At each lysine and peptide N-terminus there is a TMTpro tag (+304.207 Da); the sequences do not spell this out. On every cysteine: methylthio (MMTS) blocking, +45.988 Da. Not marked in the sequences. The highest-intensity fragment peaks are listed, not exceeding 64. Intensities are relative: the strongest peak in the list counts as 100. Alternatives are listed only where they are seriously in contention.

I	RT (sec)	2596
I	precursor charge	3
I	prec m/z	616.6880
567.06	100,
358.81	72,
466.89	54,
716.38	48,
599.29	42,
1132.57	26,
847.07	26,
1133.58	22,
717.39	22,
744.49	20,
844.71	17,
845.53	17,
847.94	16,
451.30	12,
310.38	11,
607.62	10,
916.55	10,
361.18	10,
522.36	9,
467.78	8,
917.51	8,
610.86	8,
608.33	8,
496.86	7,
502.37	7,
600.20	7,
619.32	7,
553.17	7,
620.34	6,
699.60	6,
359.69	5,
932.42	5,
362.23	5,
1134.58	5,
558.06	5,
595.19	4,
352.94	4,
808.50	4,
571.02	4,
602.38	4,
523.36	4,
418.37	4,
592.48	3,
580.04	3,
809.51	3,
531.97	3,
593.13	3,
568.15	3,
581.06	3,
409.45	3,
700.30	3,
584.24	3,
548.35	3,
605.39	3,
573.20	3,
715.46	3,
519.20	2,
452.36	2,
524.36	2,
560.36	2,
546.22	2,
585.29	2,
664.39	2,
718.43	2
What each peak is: y3++ = 310.38, y4++ = 358.81, y1 = 451.30, y1 iso1 = 452.36, b5++ = 466.89, b6++ = 502.37, y2 = 522.36, y2 iso1 = 523.36, b7++ = 567.06, y3-NH3 = 602.38, prec-H2O+++ = 610.86, y3 = 619.32, y4 = 716.38, y4 iso1 = 717.39, y6 = 916.55, b5 = 932.42, b7 = 1132.57, b7 iso1 = 1133.58
Leading candidate: RNEIDAEPPAK
Reliability: very high
Other possibilities: none
PTMs: only the fixed ones
Molecular formula: C68[13C]14H136N18[15N]4O25
Theoretical neutral mass: 1847.0398 Da
Error: +1.3 ppm
Bond coverage: 6 of 10
Protein's organism: Homo sapiens
Residues the ladder does not order: R1-D5

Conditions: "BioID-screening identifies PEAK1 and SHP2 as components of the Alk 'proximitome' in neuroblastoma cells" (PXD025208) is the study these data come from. In terms of species, the sample is from Homo sapiens. Recorded for this sample: strain: neuroblastoma cell line expressing inducible ALK-BirA*; material: cells; extract: streptavidin pull-down of biotinylated proteins. Digestion was done with trypsin. Precursors were fragmented using CID; instrument: Orbitrap Fusion Lumos. Fragment tolerance: 0.5 m/z.